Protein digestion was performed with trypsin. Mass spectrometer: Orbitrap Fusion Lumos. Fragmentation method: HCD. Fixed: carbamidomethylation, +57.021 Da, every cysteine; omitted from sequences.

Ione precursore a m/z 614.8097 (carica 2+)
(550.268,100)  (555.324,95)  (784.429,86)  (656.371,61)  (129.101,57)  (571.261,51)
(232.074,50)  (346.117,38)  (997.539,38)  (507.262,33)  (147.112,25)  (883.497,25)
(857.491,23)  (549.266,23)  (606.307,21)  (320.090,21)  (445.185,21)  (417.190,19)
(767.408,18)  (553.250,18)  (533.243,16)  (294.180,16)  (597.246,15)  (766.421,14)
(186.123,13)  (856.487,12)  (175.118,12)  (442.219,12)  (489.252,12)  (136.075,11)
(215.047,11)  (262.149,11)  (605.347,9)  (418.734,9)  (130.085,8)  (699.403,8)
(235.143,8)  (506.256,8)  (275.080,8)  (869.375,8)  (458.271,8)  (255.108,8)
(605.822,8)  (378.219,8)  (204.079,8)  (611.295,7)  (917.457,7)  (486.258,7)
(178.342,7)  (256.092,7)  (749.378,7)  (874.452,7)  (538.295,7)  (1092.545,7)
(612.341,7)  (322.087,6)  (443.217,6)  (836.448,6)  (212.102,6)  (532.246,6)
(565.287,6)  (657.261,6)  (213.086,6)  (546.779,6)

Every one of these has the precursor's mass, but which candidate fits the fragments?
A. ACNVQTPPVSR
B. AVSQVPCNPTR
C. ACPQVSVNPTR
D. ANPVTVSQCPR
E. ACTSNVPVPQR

Best fit: A

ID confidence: near certain
Peaks accounted for: 175.118 (y1) | 262.149 (y2) | 458.271 (y4) | 555.324 (y5) | 656.371 (y6) | 784.429 (y7) | 883.497 (y8) | 997.539 (y9) | 232.074 (b2) | 346.117 (b3) | 445.185 (b4) | 538.295 (y5-NH3) | 766.421 (y7-H2O) | 767.408 (y7-NH3) | 657.261 (b6-NH3) | 204.079 (a2) | 417.190 (a4) | 275.080 (int(CN)) | 294.180 (int(PPV))